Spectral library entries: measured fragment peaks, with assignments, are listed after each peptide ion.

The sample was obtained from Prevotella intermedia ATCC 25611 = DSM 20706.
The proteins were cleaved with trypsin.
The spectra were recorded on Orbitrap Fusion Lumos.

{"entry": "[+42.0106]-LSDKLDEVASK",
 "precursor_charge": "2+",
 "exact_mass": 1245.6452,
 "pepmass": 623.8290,
 "peaks": [[110.07, 12], [120.08, 7], [128.11, 15, "a1"], [129.10, 44, "y1-18"], [130.09, 14, "y1-17"], [136.08, 6], [147.11, 36, "y1"], [169.13, 9], [171.11, 10, "VA internal"], [197.13, 21], [207.11, 9], [213.07, 10], [215.14, 10, "a2"], [216.13, 13, "y2-18"], [219.15, 8], [221.09, 9], [225.12, 40, "b2-18"], [234.14, 81, "y2"], [305.18, 16, "y3"], [312.13, 10], [322.11, 20], [334.18, 19], [340.12, 47], [349.17, 24, "b6-17^2"], [411.20, 10], [421.18, 13], [439.19, 18], [448.24, 12], [468.25, 6, "b4-18"], [499.77, 9], [516.28, 12], [522.23, 9], [523.29, 31], [533.29, 10, "y5"], [566.31, 6], [571.79, 6], [580.80, 7], [592.31, 10], [595.31, 20], [605.82, 19], [606.31, 14], [614.82, 100, "precursor-18^2"], [635.31, 10], [648.32, 22, "y6"], [672.39, 17], [708.39, 14], [761.40, 34, "y7"], [782.38, 7], [800.39, 12], [800.48, 8], [809.44, 56], [825.40, 7, "b7-18"], [849.45, 7], [889.50, 9, "y8"], [899.46, 7], [908.51, 54], [913.57, 8], [998.53, 8], [999.54, 9], [1004.52, 40, "y9"], [1014.49, 12], [1026.65, 6], [1091.55, 10, "y10"], [1132.50, 6]]}
Assignment confidence: fairly high, 90%

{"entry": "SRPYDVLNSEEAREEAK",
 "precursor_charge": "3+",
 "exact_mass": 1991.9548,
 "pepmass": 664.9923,
 "peaks": [[124.04, 47], [129.10, 44, "y1-18"], [130.09, 21, "y1-17"], [136.08, 25, "imm Y"], [141.07, 12], [147.11, 32, "y1"], [178.25, 15], [185.16, 8], [187.14, 18], [188.04, 37], [205.06, 78], [218.15, 48, "y2"], [227.11, 22, "b2-17"], [237.12, 12], [244.14, 16, "b2"], [265.12, 10], [268.20, 9], [296.20, 12], [304.13, 11], [348.19, 16], [451.16, 16], [469.17, 9], [524.75, 11, "y9^2"], [552.28, 15], [553.75, 11], [573.26, 10, "y10-17^2"], [581.77, 11, "y10^2"], [619.28, 58, "b5"], [623.78, 11], [632.79, 11], [639.31, 15], [658.99, 19, "precursor-18^3"], [659.32, 36, "precursor-17^3"], [687.85, 11, "y12^2"], [696.33, 72], [703.37, 8, "y6"], [718.35, 79, "b6"], [801.39, 9], [815.39, 10, "y7-17"], [824.39, 11], [831.44, 37, "b7"], [832.42, 26, "y7"], [859.39, 67], [874.41, 24], [875.42, 39, "y15^2"], [879.90, 8, "b15-17^2"], [882.44, 11], [888.41, 100, "b15^2"], [909.93, 14], [915.42, 12, "b16-17^2"], [923.93, 45, "b16^2"], [932.45, 9], [932.94, 24], [945.47, 18, "b8"], [960.44, 57], [1032.50, 12, "b9"], [1048.49, 28, "y9"], [1105.49, 9], [1106.49, 9], [1114.45, 8], [1123.50, 45], [1124.51, 61], [1162.53, 25, "y10"], [1254.64, 20]]}
Assignment confidence: high, 99%

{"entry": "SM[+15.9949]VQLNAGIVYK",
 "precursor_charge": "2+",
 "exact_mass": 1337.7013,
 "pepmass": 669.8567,
 "peaks": [[110.07, 16], [120.08, 6], [129.10, 26, "y1-18"], [130.09, 8, "y1-17"], [136.04, 18], [136.08, 15, "imm Y"], [143.08, 9], [147.11, 17, "y1"], [154.05, 38], [171.08, 11, "b2-64"], [171.11, 5, "GI internal"], [175.09, 4], [175.12, 9], [183.11, 5], [197.13, 5], [200.04, 17], [218.05, 13], [228.13, 21, "VQ internal"], [234.14, 5], [235.07, 100, "b2"], [242.15, 7, "QL internal"], [243.11, 4, "NAG internal"], [256.14, 5], [270.15, 4, "b3-64"], [301.13, 8], [306.15, 4, "a3"], [310.18, 24, "y2"], [334.14, 25, "b3"], [351.17, 8], [356.19, 9, "QLN internal"], [409.24, 17, "y3"], [438.24, 7], [444.25, 5], [455.26, 5, "VQLN internal"], [462.20, 8, "b4"], [486.29, 8], [522.33, 4, "y4"], [579.35, 12, "y5"], [580.31, 4], [597.34, 5], [637.86, 9, "precursor-64^2"], [650.39, 19, "y6"], [660.34, 4], [696.41, 5], [731.01, 6], [736.39, 6], [740.35, 4], [740.68, 5], [764.43, 34, "y7"], [816.06, 4], [877.52, 49, "y8"], [907.50, 5], [920.54, 5], [933.48, 9], [941.47, 5], [988.55, 19, "y9-17"], [1005.57, 44, "y9"], [1036.57, 9], [1082.02, 7], [1104.64, 53, "y10"], [1108.55, 5], [1109.56, 13], [1199.64, 8], [1241.60, 4]]}
Assignment confidence: high, 99%

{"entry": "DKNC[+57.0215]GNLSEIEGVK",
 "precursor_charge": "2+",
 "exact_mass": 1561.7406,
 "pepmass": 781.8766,
 "peaks": [[97.67, 13], [97.81, 14], [103.41, 15], [108.05, 13], [110.07, 15], [117.81, 16], [118.23, 14], [118.89, 14], [129.10, 100, "y1-18"], [136.07, 15], [142.24, 17], [147.11, 52, "y1"], [147.31, 20], [167.71, 18], [178.25, 95], [181.40, 21], [226.12, 57, "b2-18"], [227.94, 23], [244.13, 63, "b2"], [265.96, 23], [272.17, 29], [278.94, 20], [291.34, 21], [303.20, 29, "y3"], [309.06, 29], [316.71, 25], [330.02, 23], [341.14, 28, "b3-17"], [358.17, 31, "b3"], [403.28, 26], [420.53, 27], [432.24, 44, "y4"], [545.33, 29, "y5"], [647.33, 26], [724.36, 28, "y13^2"], [724.86, 43, "y13^2 13C"], [761.40, 50, "y7"], [773.37, 76], [840.92, 28], [1045.55, 33, "y10"], [1073.64, 27], [1191.48, 27], [1205.58, 75, "y11"], [1319.62, 63, "y12"], [1327.86, 26], [1353.44, 27]]}
Assignment confidence: high, 99%

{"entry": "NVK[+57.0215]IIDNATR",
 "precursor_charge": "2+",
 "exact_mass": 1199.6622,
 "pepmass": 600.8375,
 "peaks": [[129.10, 9], [130.09, 4], [136.08, 10], [141.10, 14], [147.11, 6], [148.91, 3], [148.93, 7], [148.93, 3], [169.10, 21], [171.11, 3], [175.12, 8, "y1"], [186.12, 100, "a2"], [198.12, 2], [214.12, 10, "b2"], [248.16, 5], [259.14, 3, "y2-17"], [268.17, 7], [276.17, 2, "y2"], [278.15, 2], [282.18, 2], [285.19, 3, "VK[+57.0215] internal"], [295.18, 6], [296.16, 3], [337.19, 2], [354.21, 2], [365.18, 6], [382.21, 6, "b3-17"], [399.23, 5, "b3"], [426.27, 6], [457.76, 2], [461.25, 37, "y4"], [494.28, 35, "y8^2"], [499.78, 3], [512.32, 10, "b4"], [513.28, 3], [527.32, 2, "K[+57.0215]IID internal"], [543.82, 8, "y9^2"], [548.81, 12], [549.31, 13], [574.29, 2], [576.27, 20, "y5"], [578.33, 2], [578.83, 3], [583.82, 2], [592.33, 6, "precursor-17^2"], [592.83, 11], [625.40, 2, "b5"], [628.30, 8], [689.36, 60, "y6"], [740.43, 4, "b6"], [747.86, 4], [785.42, 2, "y7-17"], [791.37, 6], [802.44, 71, "y7"], [812.43, 4], [831.43, 2], [854.92, 2], [913.37, 2], [926.43, 3], [943.53, 2], [954.43, 7], [970.53, 2, "y8-17"], [972.54, 2], [987.56, 36, "y8"]]}
Assignment confidence: fairly high, 90%